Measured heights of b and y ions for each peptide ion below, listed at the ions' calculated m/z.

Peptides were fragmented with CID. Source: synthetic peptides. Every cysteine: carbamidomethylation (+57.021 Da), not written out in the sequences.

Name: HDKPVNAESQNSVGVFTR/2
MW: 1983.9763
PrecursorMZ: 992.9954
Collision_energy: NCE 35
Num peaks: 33
381.188 7 b(3)+
423.235 7 y(3)+
522.303 2 y(4)+
577.309 3 b(5)+
579.325 14 y(5)+
678.393 6 y(6)+
691.352 4 b(6)+
732.347 3 b(14)++
762.389 5 b(7)+
765.425 6 y(7)+
802.905 6 y(15)++
855.416 3 b(16)++
866.952 100 y(16)++
879.468 8 y(8)+
891.432 9 b(8)+
905.940 3 b(17)++
924.466 21 y(17)++
978.464 3 b(9)+
1007.527 3 y(9)+
1094.559 19 y(10)+
1106.522 3 b(10)+
1220.565 2 b(11)+
1223.601 12 y(11)+
1294.639 10 y(12)+
1307.597 2 b(12)+
1406.666 7 b(13)+
1408.682 14 y(13)+
1463.687 2 b(14)+
1507.750 2 y(14)+
1562.756 5 b(15)+
1604.803 52 y(15)+
1709.824 2 b(16)+
1732.898 4 y(16)+

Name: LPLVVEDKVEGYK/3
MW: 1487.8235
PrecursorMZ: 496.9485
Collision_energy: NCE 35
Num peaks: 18
211.144 9 b(2)+
310.176 6 y(2)+
324.228 3 b(3)+
362.205 9 y(6)++
367.198 6 y(3)+
419.719 47 y(7)++
423.297 6 b(4)+
484.240 12 y(8)++
522.365 3 b(5)+
533.774 24 y(9)++
561.824 6 b(10)++
583.309 47 y(10)++
595.309 9 y(5)+
639.851 79 y(11)++
651.408 12 b(6)+
671.866 6 b(12)++
688.377 100 y(12)++
766.435 6 b(7)+

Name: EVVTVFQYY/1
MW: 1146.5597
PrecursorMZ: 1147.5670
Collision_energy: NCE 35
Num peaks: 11
345.145 3 y(2)+
429.234 4 b(4)+
473.203 4 y(3)+
528.303 13 b(5)+
620.271 27 y(4)+
675.371 13 b(6)+
719.340 7 y(5)+
803.430 29 b(7)+
820.388 24 y(6)+
919.456 9 y(7)+
966.493 100 b(8)+

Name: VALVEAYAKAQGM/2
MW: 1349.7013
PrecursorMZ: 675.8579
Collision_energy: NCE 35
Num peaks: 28
207.080 10 y(2)+
284.197 20 b(3)+
335.138 9 y(3)+
383.265 20 b(4)+
384.689 3 y(7)++
406.175 18 y(4)+
473.274 18 b(9)++
484.729 20 y(9)++
508.792 30 b(10)++
512.308 23 b(5)+
534.270 68 y(5)+
572.822 100 b(11)++
583.345 46 b(6)+
590.805 10 y(11)++
601.332 36 b(12)++
605.308 64 y(6)+
626.324 6 y(12)++
746.408 56 b(7)+
768.371 77 y(7)+
817.445 67 b(8)+
839.408 49 y(8)+
945.540 43 b(9)+
968.451 73 y(9)+
1016.578 45 b(10)+
1067.519 19 y(10)+
1144.636 75 b(11)+
1180.603 3 y(11)+
1201.658 7 b(12)+

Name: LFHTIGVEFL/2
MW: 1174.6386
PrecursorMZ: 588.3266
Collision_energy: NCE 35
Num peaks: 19
261.160 3 b(2)+
279.170 57 y(2)+
398.219 4 b(3)+
408.213 17 y(3)+
449.245 9 b(8)++
458.250 4 y(8)++
499.266 11 b(4)+
507.281 3 y(4)+
522.779 70 b(9)++
531.785 11 y(9)++
564.303 10 y(5)+
612.350 12 b(5)+
669.372 5 b(6)+
677.387 3 y(6)+
768.440 65 b(7)+
778.435 3 y(7)+
897.483 100 b(8)+
915.493 4 y(8)+
1044.551 18 b(9)+

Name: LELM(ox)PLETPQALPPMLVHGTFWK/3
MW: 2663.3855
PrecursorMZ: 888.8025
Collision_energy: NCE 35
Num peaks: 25
356.218 3 b(3)+
503.253 10 b(4)+
608.321 2 y(10)++
638.330 2 y(5)+
656.847 47 y(11)++
713.390 4 b(6)+
748.908 1 y(13)++
775.389 4 y(6)+
842.433 6 b(7)+
861.463 13 y(15)++
874.457 3 y(7)+
911.987 9 y(16)++
943.480 3 b(8)+
976.509 5 y(17)++
987.541 1 y(8)+
1033.051 2 y(18)++
1081.577 100 y(19)++
1155.095 7 y(20)++
1166.608 1 b(21)++
1168.592 1 b(10)+
1211.637 4 y(21)++
1215.634 3 y(10)+
1239.629 3 b(11)+
1312.687 25 y(11)+
1352.713 9 b(12)+

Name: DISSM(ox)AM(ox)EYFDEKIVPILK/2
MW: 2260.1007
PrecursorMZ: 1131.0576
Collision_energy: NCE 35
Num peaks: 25
470.334 100 y(4)+
569.402 17 y(5)+
682.486 9 y(6)+
810.581 17 y(7)+
856.452 9 y(14)++
896.394 4 b(15)++
897.333 9 b(8)+
939.624 48 y(8)+
944.921 4 b(16)++
973.486 17 y(16)++
1001.463 9 b(17)++
1017.002 39 y(17)++
1054.651 17 y(9)+
1058.005 4 b(18)++
1060.396 13 b(9)+
1073.544 30 y(18)++
1201.719 22 y(10)+
1207.465 9 b(10)+
1322.492 13 b(11)+
1364.782 22 y(11)+
1451.534 4 b(12)+
1493.825 13 y(12)+
1692.713 13 b(14)+
1711.898 9 y(14)+
1791.782 43 b(15)+

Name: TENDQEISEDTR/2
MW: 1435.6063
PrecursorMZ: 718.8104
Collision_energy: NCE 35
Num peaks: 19
231.098 6 b(2)+
276.167 22 y(2)+
345.140 2 b(3)+
391.194 11 y(3)+
460.167 8 b(4)+
520.236 14 y(4)+
588.226 6 b(5)+
603.765 19 y(10)++
607.268 100 y(5)+
668.287 2 y(11)++
830.353 21 b(7)+
849.395 29 y(7)+
917.385 4 b(8)+
977.453 16 y(8)+
1046.427 4 b(9)+
1092.480 9 y(9)+
1161.454 10 b(10)+
1206.523 22 y(10)+
1262.502 2 b(11)+

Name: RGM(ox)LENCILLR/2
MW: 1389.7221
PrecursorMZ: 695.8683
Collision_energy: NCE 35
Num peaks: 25
214.130 6 b(2)+
288.203 11 y(2)+
302.150 11 b(5)++
394.726 28 y(6)++
401.287 17 y(3)+
439.186 17 b(7)++
474.249 11 b(4)+
495.728 28 b(8)++
514.371 17 y(4)+
515.789 6 y(8)++
552.270 22 b(9)++
589.307 17 y(9)++
603.292 56 b(5)+
608.812 17 b(10)++
617.818 6 y(10)++
674.402 72 y(5)+
717.335 6 b(6)+
788.445 100 y(6)+
877.365 33 b(7)+
917.487 33 y(7)+
990.450 56 b(8)+
1030.571 11 y(8)+
1103.534 56 b(9)+
1216.618 89 b(10)+
1234.628 28 y(10)+

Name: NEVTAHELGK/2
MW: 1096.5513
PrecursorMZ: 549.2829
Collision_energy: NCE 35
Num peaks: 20
204.134 6 y(2)+
244.093 30 b(2)+
317.218 8 y(3)+
326.656 4 b(6)++
343.161 31 b(3)+
378.206 1 y(7)++
427.740 26 y(8)++
444.209 6 b(4)+
446.261 7 y(4)+
447.719 2 b(8)++
492.261 13 y(9)++
515.246 2 b(5)+
583.320 16 y(5)+
652.305 6 b(6)+
654.357 22 y(6)+
755.405 100 y(7)+
781.348 10 b(7)+
854.473 62 y(8)+
894.432 14 b(8)+
951.453 6 b(9)+

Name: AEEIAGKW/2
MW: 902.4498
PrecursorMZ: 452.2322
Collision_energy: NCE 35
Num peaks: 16
201.087 16 b(2)+
205.097 13 y(1)+
231.129 1 y(4)++
330.130 17 b(3)+
333.192 13 y(2)+
350.187 10 b(7)++
352.192 2 y(6)++
390.214 22 y(3)+
416.714 16 y(7)++
443.214 100 b(4)+
461.251 28 y(4)+
514.251 15 b(5)+
571.272 2 b(6)+
574.335 21 y(5)+
699.367 24 b(7)+
703.377 31 y(6)+